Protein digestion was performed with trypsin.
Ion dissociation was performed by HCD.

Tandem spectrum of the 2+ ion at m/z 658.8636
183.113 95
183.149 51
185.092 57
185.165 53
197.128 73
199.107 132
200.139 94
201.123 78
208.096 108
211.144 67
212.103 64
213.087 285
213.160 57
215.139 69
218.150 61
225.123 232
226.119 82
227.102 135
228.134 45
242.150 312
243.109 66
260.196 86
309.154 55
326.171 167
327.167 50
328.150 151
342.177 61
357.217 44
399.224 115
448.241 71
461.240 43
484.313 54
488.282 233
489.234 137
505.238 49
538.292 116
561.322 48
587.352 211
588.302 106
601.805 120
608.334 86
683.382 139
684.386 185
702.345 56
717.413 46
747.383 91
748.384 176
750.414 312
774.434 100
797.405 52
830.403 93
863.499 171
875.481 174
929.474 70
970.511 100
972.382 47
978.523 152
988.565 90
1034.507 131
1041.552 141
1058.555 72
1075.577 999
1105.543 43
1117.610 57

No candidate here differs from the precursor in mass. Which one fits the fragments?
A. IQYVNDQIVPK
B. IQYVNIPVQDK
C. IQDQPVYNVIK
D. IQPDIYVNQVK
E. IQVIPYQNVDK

D, IQPDIYVNQVK.

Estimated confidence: high
Interpreted peaks:
1075.577 → y9
242.150 → b2
750.414 → y6
488.282 → y4
225.123 → b2-NH3
587.352 → y5
863.499 → y7
326.171 → int. PDI
978.523 → y8
489.234 → int. PDIY
538.292 → y9++
588.302 → int. PDIYV
1058.555 → y9-NH3
342.177 → int. VNQ
702.345 → int. PDIYVN
505.238 → int. YVNQ
357.217 → y3-NH3